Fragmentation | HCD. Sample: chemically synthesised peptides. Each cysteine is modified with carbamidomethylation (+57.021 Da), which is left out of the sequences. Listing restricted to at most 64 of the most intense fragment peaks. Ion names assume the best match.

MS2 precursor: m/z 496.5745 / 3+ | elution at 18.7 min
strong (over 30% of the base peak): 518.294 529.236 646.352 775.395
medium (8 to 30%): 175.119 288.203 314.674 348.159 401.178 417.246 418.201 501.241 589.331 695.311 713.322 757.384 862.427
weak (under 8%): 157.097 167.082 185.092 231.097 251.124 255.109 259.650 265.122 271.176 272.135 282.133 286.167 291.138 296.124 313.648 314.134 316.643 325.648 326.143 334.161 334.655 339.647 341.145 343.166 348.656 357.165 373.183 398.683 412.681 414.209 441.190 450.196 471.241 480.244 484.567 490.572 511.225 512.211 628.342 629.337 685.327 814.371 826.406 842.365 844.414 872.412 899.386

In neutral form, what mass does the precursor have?
M = (m/z − 1.00728) × 3 = 1486.702 Da.

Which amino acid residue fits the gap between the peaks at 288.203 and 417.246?
The peaks are 129.043 apart, matching glutamate (E) with residue mass 129.043.

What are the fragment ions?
[(175.12, "y(1) +R"), (288.20, "y(2) +L"), (417.25, "y(3) +E"), (518.29, "y(4) +T"), (259.65, "y(4)^2"), (589.33, "y(5) +A"), (646.35, "y(6) +G"), (775.40, "y(7) +E"), (862.43, "y(8) +S"), (480.24, "y(9)^2 +P"), (272.14, "b(2) +DR"), (401.18, "b(3) +E"), (529.24, "b(4) +Q"), (265.12, "b(4)^2"), (313.65, "b(5)^2 +P"), (713.32, "b(6) +S"), (357.17, "b(6)^2"), (842.37, "b(7) +E"), (899.39, "b(8) +G"), (450.20, "b(8)^2"), (271.18, "y(2)-NH3"), (286.17, "y(5)-H2O^2"), (628.34, "y(6)-H2O"), (314.67, "y(6)-H2O^2"), (757.38, "y(7)-H2O"), (844.41, "y(8)-H2O"), (471.24, "y(9)-H2O^2"), (255.11, "b(2)-NH3"), (511.23, "b(4)-H2O"), (512.21, "b(4)-NH3"), (695.31, "b(6)-H2O"), (348.16, "b(6)-H2O^2"), (412.68, "b(7)-H2O^2"), (441.19, "b(8)-H2O^2"), (373.18, "a(3)"), (501.24, "a(4)"), (685.33, "a(6)"), (814.37, "a(7)"), (490.57, "prec-H2O^3"), (157.10, "int(PS-CO)"), (167.08, "int(PS-H2O)"), (185.09, "int(PS)"), (231.10, "int(TE)"), (296.12, "int(PSE-H2O)"), (314.13, "int(PSE)"), (414.21, "int(REQ)")]

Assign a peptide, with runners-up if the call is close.
DREQPSEGATELR (0.99)

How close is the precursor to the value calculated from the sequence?
m/z calculated: 496.5743. Resulting error: +0.3 ppm.

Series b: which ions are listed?
b2, b3, b4, b5, b6, b7 and b8.